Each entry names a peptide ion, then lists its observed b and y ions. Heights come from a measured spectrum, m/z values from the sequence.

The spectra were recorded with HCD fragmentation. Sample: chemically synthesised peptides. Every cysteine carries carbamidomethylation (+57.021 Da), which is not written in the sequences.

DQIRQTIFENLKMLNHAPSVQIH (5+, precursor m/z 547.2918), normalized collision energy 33
156.077;947(y1) 244.093;394(b2) 257.143;20(b4(2+)) 269.161;185(y2) 321.172;31(b5(2+))
340.690;563(y6(2+)) 357.177;21(b3) 371.696;62(b6(2+)) 376.208;61(y7(2+)) 397.219;114(y3)
444.738;51(y8(2+)) 496.288;68(y4) 501.759;32(y9(2+)) 501.772;32(b8(2+)) 513.278;83(b4)
534.624;11(y14(3+)) 558.301;28(y10(2+)) 577.638;35(y15(3+)) 577.647;35(b14(3+)) 583.320;160(y5)
623.822;88(y11(2+)) 626.661;151(y16(3+)) 641.337;94(b5) 661.347;15(b16(3+)) 664.356;63(y17(3+))
679.857;28(b11(2+)) 680.373;999(y6) 687.869;114(y12(2+)) 742.384;143(b6) 744.411;51(y13(2+))
746.388;26(b19(3+)) 751.410;100(y7) 779.411;17(b20(3+)) 801.433;177(y14(2+)) 809.424;22(b13(2+))
855.468;47(b7) 865.954;38(y15(2+)) 865.967;38(b14(2+)) 888.469;35(y8) 922.988;20(b15(2+))
939.488;24(y16(2+)) 991.517;26(b16(2+)) 1002.512;34(y9) 1002.537;34(b8) 1115.596;26(y10)

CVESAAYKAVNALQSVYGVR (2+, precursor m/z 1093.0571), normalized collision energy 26
175.119;574(y1) 331.209;182(y3) 389.149;153(b3) 494.272;254(y4) 618.255;504(b6)
680.373;144(y6) 781.319;255(b7) 921.515;213(y8) 980.451;472(b9) 992.552;202(y9)
1079.519;519(b10) 1106.595;660(y10) 1205.664;497(y11) 1276.701;999(y12) 1404.796;229(y13)

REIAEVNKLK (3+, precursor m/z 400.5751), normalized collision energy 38
147.113;225(y1) 260.197;225(y2) 286.151;938(b2) 388.292;141(y3) 399.235;962(b3)
470.272;999(b4) 502.335;300(y4) 599.315;837(b5) 601.403;112(y5) 698.383;48(b6)
730.446;54(y6) 812.426;53(b7)

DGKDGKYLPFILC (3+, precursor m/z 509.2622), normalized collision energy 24
173.056;5(b2) 179.048;999(y1) 292.133;338(y2) 301.151;15(b3) 382.682;6(b7(2+))
405.217;17(y3) 416.178;22(b4) 439.224;68(b8(2+)) 473.199;8(b5) 487.751;14(b9(2+))
552.285;23(y4) 561.285;200(b10(2+)) 601.294;17(b6) 617.827;734(b11(2+)) 649.338;51(y5)
674.369;422(b12(2+)) 762.422;6(y6) 764.357;8(b7) 877.441;67(b8) 1121.563;20(b10)
1234.647;26(b11)

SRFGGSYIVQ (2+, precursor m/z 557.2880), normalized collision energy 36
147.076;999(y1) 244.140;29(b2) 246.145;380(y2) 378.177;19(b7(2+)) 391.209;8(b3)
448.230;5(b4) 505.252;18(b5) 592.284;159(b6) 755.347;979(b7) 868.431;766(b8)
967.500;188(b9)

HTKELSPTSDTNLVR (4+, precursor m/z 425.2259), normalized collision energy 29
175.119;706(y1) 194.139;73(y3(2+)) 239.114;164(b2) 248.629;15(b4(2+)) 274.187;999(y2)
305.171;28(b5(2+)) 348.687;151(b6(2+)) 359.198;18(y6(2+)) 387.271;871(y3) 397.214;171(b7(2+))
447.738;233(b8(2+)) 475.572;87(b13(3+)) 491.254;163(b9(2+)) 496.251;116(b4) 501.314;758(y4)
548.767;613(b10(2+)) 599.291;88(b11(2+)) 602.362;149(y5) 609.336;94(b5) 656.312;86(b12(2+))
696.367;214(b6) 717.389;66(y6) 894.468;24(b8)